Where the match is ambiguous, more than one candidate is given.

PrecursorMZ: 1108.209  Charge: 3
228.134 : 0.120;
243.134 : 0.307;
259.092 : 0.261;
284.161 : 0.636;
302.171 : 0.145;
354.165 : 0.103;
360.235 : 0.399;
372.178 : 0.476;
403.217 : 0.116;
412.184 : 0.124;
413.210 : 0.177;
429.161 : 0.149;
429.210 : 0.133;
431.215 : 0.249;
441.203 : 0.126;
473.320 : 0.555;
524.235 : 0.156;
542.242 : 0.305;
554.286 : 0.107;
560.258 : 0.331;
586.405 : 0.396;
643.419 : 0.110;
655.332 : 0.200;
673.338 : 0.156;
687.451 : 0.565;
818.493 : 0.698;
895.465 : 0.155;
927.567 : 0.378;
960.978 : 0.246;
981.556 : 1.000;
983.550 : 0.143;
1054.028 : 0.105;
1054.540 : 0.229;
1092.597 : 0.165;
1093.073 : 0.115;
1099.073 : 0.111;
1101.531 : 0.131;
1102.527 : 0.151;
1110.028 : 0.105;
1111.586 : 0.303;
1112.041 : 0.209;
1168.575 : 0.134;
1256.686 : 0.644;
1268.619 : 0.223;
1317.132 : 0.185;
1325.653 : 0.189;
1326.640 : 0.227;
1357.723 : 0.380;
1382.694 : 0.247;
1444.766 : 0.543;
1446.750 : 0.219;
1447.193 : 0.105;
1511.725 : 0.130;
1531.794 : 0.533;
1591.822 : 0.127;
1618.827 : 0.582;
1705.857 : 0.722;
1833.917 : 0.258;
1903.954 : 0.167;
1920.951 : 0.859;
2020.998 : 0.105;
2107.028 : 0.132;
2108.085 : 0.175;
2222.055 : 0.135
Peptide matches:
1) TSIEELNSNIDSVSQSSSSTFQYMTLLK(+57.02)R - 75%
2) anything else - 25%
Measured neutral mass: 3321.605 Da
Labelled peaks:
228.134 : 0.120 <internal LN>;
243.134 : 0.307 <internal IE>;
259.092 : 0.261 <internal EE>;
284.161 : 0.636 <b(3)-H2O>;
302.171 : 0.145 <b(3)>;
354.165 : 0.103 <internal IEE-H2O>;
360.235 : 0.399 <y(2)>;
372.178 : 0.476 <internal IEE>;
403.217 : 0.116 <a(4)>;
412.184 : 0.124 <none>;
413.210 : 0.177 <none>;
429.161 : 0.149 <none>;
429.210 : 0.133 <internal LNSN>;
431.215 : 0.249 <b(4)>;
441.203 : 0.126 <none>;
473.320 : 0.555 <y(3)>;
524.235 : 0.156 <none>;
542.242 : 0.305 <b(5)-H2O>;
554.286 : 0.107 <none>;
560.258 : 0.331 <b(5)>;
586.405 : 0.396 <y(4)>;
643.419 : 0.110 <none>;
655.332 : 0.200 <b(6)-H2O>;
673.338 : 0.156 <b(6)>;
687.451 : 0.565 <y(5)>;
818.493 : 0.698 <y(6)>;
895.465 : 0.155 <none>;
927.567 : 0.378 <none>;
960.978 : 0.246 <y(16) 2+>;
981.556 : 1.000 <y(7)>;
983.550 : 0.143 <none>;
1054.028 : 0.105 <y(18) 2+>;
1054.540 : 0.229 <none>;
1092.597 : 0.165 <y(8)-NH3>;
1093.073 : 0.115 <none>;
1099.073 : 0.111 <none>;
1101.531 : 0.131 <b(10)>;
1102.527 : 0.151 <parent-NH3 3+>;
1110.028 : 0.105 <none>;
1111.586 : 0.303 <none>;
1112.041 : 0.209 <none>;
1168.575 : 0.134 <none>;
1256.686 : 0.644 <y(9)>;
1268.619 : 0.223 <y(22) 2+>;
1317.132 : 0.185 <y(23)-NH3 2+>;
1325.653 : 0.189 <y(23) 2+>;
1326.640 : 0.227 <none>;
1357.723 : 0.380 <y(10)>;
1382.694 : 0.247 <none>;
1444.766 : 0.543 <y(11)>;
1446.750 : 0.219 <none>;
1447.193 : 0.105 <none>;
1511.725 : 0.130 <none>;
1531.794 : 0.533 <y(12)>;
1591.822 : 0.127 <none>;
1618.827 : 0.582 <y(13)>;
1705.857 : 0.722 <y(14)>;
1833.917 : 0.258 <y(15)>;
1903.954 : 0.167 <none>;
1920.951 : 0.859 <y(16)>;
2020.998 : 0.105 <none>;
2107.028 : 0.132 <none>;
2108.085 : 0.175 <none>;
2222.055 : 0.135 <y(19)>

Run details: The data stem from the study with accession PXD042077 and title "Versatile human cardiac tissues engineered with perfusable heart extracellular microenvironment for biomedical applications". Biological source: Sus scrofa domesticus. Sample conditions: material: decellularized heart extracellular matrix hydrogel. Peptides were generated by digestion with trypsin. Which instrument and fragmentation? Q Exactive HF and HCD.